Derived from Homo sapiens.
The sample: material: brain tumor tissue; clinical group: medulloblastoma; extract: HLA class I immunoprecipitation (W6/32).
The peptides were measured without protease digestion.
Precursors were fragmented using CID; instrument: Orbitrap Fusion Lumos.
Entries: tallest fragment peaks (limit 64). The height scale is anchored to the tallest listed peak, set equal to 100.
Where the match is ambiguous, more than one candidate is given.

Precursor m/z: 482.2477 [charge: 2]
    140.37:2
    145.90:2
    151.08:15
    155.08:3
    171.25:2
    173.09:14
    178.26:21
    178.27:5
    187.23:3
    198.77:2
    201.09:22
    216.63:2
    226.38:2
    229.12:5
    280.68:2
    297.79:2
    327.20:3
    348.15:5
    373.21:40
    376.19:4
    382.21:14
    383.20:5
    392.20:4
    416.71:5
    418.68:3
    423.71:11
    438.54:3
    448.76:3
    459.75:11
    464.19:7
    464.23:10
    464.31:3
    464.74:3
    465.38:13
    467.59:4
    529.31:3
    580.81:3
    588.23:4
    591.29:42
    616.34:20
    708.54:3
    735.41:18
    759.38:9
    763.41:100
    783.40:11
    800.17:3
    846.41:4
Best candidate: AEFSRPASV (confidence 0.99)
Chemical formula: C42H66N12O14 | Error: -1.3 ppm | Bond coverage: 6 of 8 | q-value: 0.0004 | Protein: Band 4.1-like protein 1 (EPB41L1, Q9H4G0) | Taxon: Homo sapiens | Residues the ladder does not order: A1-E2, P6-A7
Fragment matches:
a2+: 173.09
b2+: 201.09
b3+: 348.15
y4+: 373.21
y7++: 382.21
b8++: 423.71
y5+: 529.31
b5+: 591.29
y6+: 616.34
b7+: 759.38
y7+: 763.41
b8+: 846.41